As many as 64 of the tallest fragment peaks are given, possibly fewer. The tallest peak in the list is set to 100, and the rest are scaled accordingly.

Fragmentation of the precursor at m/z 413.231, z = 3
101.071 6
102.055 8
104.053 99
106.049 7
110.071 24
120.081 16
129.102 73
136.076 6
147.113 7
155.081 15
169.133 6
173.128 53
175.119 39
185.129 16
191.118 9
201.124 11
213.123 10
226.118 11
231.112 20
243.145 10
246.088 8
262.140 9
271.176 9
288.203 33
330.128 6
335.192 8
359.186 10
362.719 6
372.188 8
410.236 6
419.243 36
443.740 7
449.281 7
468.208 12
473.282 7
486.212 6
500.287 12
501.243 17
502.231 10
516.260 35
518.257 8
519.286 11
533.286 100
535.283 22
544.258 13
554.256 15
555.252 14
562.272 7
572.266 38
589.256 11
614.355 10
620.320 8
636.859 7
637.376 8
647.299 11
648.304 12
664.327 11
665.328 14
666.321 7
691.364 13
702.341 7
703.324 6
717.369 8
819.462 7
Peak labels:
y2	262.140
y5	533.286
y6	620.320
y7	691.364
y8	819.462
y8^2+	410.236
y10^2+	519.286
b2	201.124
y5-NH3	516.260
a2	173.128
imm. F	120.081
First choice: TVAFKASSALKD - firm
Mods: none; Calculated monoisotopic mass: 1236.6714 Da; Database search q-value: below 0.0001; Protein match: Histone family protein DNA-binding protein (Amuc_1896, B2UNJ4); Position in protein: 78-89; Species: Akkermansia muciniphila; Precursor neutral mass: 1236.671 Da; Stretches of unproven order: T1-V2, A3-F4, S8-L10, K11-D12
Looks chimeric with: NKEEAMNMLR (3+, m/z 412.53): y1 175.119, b2 243.145, y2 288.203, b3 372.188, y3 419.243, b5 572.266, y5 664.327

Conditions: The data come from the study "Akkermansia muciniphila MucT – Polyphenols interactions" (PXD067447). The sample was obtained from Akkermansia muciniphila ATCC BAA-835. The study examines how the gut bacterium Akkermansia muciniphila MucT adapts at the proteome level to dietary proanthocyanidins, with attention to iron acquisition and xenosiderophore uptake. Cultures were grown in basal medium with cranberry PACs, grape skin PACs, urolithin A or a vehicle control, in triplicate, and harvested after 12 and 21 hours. Digest: trypsin. The peptide ions were fragmented by HCD; the mass spectrometer was Orbitrap Exploris 480.